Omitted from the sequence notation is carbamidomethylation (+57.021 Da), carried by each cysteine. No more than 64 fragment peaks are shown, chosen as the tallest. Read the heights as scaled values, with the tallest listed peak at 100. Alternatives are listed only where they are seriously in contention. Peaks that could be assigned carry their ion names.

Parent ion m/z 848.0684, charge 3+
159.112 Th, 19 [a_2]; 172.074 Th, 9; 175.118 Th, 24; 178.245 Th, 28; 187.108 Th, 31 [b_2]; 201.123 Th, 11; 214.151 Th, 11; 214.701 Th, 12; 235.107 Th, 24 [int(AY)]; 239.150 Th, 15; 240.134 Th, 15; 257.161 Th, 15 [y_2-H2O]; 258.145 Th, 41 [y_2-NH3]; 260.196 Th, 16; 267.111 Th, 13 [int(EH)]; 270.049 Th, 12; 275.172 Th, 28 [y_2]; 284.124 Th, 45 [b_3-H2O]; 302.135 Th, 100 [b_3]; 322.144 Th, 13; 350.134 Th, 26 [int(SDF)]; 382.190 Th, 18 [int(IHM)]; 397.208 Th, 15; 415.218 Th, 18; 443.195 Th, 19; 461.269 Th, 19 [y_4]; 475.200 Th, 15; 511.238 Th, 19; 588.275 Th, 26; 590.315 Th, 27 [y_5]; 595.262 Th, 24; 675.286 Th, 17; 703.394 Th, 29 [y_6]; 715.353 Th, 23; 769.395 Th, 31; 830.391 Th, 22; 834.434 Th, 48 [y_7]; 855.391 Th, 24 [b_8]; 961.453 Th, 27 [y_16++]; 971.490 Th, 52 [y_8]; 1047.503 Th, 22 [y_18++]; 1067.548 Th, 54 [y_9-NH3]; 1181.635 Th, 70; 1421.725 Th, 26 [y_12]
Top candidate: VSDFATAYEHSSYIHMLESVQK - almost certain
Modifications: none | Precursor mass error: -0.5 ppm | Intensity explained: 60% | Backbone bonds with an ion: 12 of 21 | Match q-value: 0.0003 | Protein: Complement component 1 Q subcomponent-binding protein, mitochondrial (g.12565, A0A1B6GSV1) | Protein positions: 243-264 | Order not shown by the fragments: V1-S2, A5-T6, A7-Y8, E9-H10, S11-I14, S19-V20, Q21-K22

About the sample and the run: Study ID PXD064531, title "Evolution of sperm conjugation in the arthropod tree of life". Conditions of this sample: organism: Cuerna striata; material: spermatostyles (pooled from several males); extract: SDS-PAGE gel slice, in-gel tryptic digest; fraction: gel slice 3. Enzyme used for proteolysis: trypsin. Acquisition was done on Orbitrap Fusion Lumos.